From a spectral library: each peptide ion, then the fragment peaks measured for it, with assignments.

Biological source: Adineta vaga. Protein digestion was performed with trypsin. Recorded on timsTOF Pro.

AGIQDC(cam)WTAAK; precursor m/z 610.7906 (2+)
285.651 75
289.186 120 y3
299.159 51
308.161 76
353.181 49 b4-NH3
369.159 88
372.230 72 y4-H2O
384.201 68
390.236 220 y4
398.200 59
404.125 83 internal QDC(cam)
462.217 87
469.200 76
473.202 67
481.210 257 y8-H2O^2
485.236 80 b5
490.224 121 y8^2
490.724 183
505.235 52
510.754 74
514.253 59
536.157 64
539.698 51
545.177 80
546.763 134 y9^2
555.200 50
558.180 64
563.205 50
566.259 49 y10-H2O^2
572.242 49
573.181 65
576.321 157 y5
577.611 77
584.259 54
588.282 57
602.742 54
602.785 105
603.260 50
612.742 92
612.836 52
616.220 153
618.226 65
618.277 54
645.809 60
676.231 115
698.248 49
705.269 50
727.254 69
736.344 592 y6
737.335 69
737.357 49
744.274 62
762.286 53
827.444 64
833.328 54
851.345 52
851.373 999 y7
943.482 59
962.400 272 y8-NH3
979.427 628 y8
981.424 178
1074.469 63 b10
1081.513 50
1092.522 53 y9
Probability correct: 99%

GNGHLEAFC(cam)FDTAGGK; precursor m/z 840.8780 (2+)
243.144 186 y3-H2O
261.148 110
292.106 109
308.173 99 internal GHL
320.151 123
321.130 106
338.160 253 a4
349.127 139 b4-NH3
366.151 332 b4
405.161 524
433.241 534 y5
451.241 416 a5
462.211 120 b5-NH3
479.238 822 b5
544.287 170
545.748 132
548.267 122 y6
580.277 172
608.280 999 b6
624.754 115 b11^2
638.321 119
644.286 190
645.333 111
651.308 102
651.322 94 a7
662.295 161 b7-NH3
679.319 615 b7
695.337 132 y7
696.349 114
711.853 396
726.834 507 y13^2
726.858 95
730.770 121
737.825 126
755.342 454 y14^2
799.392 93
812.368 136 y15^2
818.861 111
818.891 101
821.392 156
823.359 158
823.857 260
826.382 290 b8
831.869 514 prec-H2O^2
831.895 113
832.367 734 prec-NH3^2
832.866 882 prec-NH3^2+i
833.802 104
834.398 279
836.337 147
842.802 280
843.324 135
843.439 115
855.367 404 y8
964.458 119
986.402 131 b9
987.419 107
1002.441 463 y9
1073.475 587 y10
1077.528 112
1202.517 626 y11
1275.642 205
1315.612 103 y12
1562.842 267
Probability correct: 99%

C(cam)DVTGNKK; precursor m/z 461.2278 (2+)
226.122 27
230.060 106
231.045 26
243.149 21
248.070 39 a2
259.036 35
273.118 30 internal TGN
275.210 47 y2
276.064 344 b2
277.072 28
278.066 20
283.138 65
300.168 22 internal GNK
323.699 25 y6^2
330.111 52
337.188 21
347.139 84 a3
372.225 52 y3-NH3
375.134 177 b3
381.209 28 y7^2
384.188 59
385.197 30
389.252 77 y3
401.216 55 internal TGNK
419.225 27
428.264 30 y4-H2O
429.248 60 y4-NH3
441.147 37
443.711 38
444.705 23
446.274 325 y4
452.221 119 prec-H2O^2
452.719 215 prec-NH3^2
459.156 19
473.284 23
476.183 47 b4
483.271 19
501.292 23
512.281 29
513.284 35
518.291 27
529.311 20 y5-H2O
530.298 172 y5-NH3
547.320 999 y5
557.304 30
559.322 59
599.278 21
611.353 23
622.343 105
628.378 56 y6-H2O
629.364 106 y6-NH3
646.390 814 y6
656.378 24
658.388 35
726.379 42
743.403 26 y7-H2O
744.392 79 y7-NH3
757.324 31 b7-H2O
759.310 21
761.415 453 y7
771.396 65
788.331 22
793.352 69
805.352 36
Probability correct: 99%